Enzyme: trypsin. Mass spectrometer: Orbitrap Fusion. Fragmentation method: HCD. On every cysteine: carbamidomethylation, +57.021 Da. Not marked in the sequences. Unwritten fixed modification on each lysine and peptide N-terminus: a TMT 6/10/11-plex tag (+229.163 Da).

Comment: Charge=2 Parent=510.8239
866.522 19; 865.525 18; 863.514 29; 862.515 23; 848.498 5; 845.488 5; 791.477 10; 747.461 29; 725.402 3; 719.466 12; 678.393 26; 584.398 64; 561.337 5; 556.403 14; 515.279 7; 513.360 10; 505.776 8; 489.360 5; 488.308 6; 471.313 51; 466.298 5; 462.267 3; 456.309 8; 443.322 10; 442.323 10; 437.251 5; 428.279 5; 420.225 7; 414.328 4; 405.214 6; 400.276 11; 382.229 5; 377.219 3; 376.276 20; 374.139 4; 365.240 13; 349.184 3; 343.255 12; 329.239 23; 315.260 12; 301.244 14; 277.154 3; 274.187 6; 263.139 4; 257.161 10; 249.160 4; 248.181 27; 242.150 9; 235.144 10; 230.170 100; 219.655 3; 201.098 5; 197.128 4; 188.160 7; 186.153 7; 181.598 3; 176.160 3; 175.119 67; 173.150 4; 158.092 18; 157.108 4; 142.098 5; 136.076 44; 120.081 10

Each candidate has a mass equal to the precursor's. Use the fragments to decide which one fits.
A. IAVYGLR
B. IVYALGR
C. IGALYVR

IGALYVR, option C. The number of matched b and y ions is 4 for A, 4 for B and 9 for C.

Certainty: high, 99%
Assignments: 175.119 y1 | 274.187 y2 | 437.251 y3 | 678.393 y6 | 343.255 b1 | 400.276 b2 | 471.313 b3 | 584.398 b4 | 747.461 b5 | 157.108 y1-H2O | 158.092 y1-NH3 | 257.161 y2-NH3 | 420.225 y3-NH3 | 315.260 a1 | 443.322 a3 | 556.403 a4 | 719.466 a5 | 235.144 int YV-CO | 242.150 int GAL | 249.160 int LY-CO | 263.139 int YV | 277.154 int LY | 405.214 int GALY | 136.076 imm. Y | 230.170 tag ion